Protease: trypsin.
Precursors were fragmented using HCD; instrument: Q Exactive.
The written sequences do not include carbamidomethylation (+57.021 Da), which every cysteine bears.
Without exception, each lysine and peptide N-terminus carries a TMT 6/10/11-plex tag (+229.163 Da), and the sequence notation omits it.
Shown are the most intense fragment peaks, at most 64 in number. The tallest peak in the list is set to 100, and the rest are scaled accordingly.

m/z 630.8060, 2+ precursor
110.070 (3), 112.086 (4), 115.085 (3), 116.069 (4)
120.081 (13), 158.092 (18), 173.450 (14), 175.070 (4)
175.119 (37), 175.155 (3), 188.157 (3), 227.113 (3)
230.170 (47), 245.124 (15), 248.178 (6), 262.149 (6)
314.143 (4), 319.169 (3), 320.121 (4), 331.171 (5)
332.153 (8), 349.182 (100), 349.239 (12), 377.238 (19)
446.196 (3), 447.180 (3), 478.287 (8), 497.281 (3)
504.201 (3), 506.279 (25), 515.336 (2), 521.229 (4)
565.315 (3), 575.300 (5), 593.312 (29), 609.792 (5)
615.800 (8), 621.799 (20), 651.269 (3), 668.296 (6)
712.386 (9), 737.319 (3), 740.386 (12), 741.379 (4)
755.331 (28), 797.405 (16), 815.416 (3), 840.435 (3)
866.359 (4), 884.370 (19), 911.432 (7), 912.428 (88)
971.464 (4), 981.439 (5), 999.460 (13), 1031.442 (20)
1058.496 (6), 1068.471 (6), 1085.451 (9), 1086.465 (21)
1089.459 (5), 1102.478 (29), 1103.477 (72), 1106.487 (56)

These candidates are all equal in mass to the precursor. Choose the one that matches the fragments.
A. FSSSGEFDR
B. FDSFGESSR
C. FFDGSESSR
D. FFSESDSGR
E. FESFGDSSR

Option: E; peptide: FESFGDSSR.

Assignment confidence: very high, 99%
Marked peaks:
* 112.086 = R-NH3 immonium
* 120.081 = F immonium
* 158.092 = y1-NH3
* 175.070 = internal SS
* 175.119 = y1
* 230.170 = intact tag
* 245.124 = y2-NH3
* 262.149 = y2
* 320.121 = internal FGD
* 331.171 = y3-H2O
* 332.153 = y3-NH3
* 349.182 = y3
* 349.239 = a1
* 377.238 = b1
* 446.196 = y4-H2O
* 447.180 = y4-NH3
* 478.287 = a2
* 504.201 = y5-NH3
* 506.279 = b2
* 521.229 = y5
* 565.315 = a3
* 575.300 = b3-H2O
* 593.312 = b3
* 621.799 = precursor-H2O++
* 651.269 = y6-NH3
* 668.296 = y6
* 712.386 = a4
* 737.319 = y7-H2O
* 740.386 = b4
* 755.331 = y7
* 797.405 = b5
* 866.359 = y8-H2O
* 884.370 = y8
* 912.428 = b6
* 971.464 = a7
* 981.439 = b7-H2O
* 999.460 = b7
* 1068.471 = b8-H2O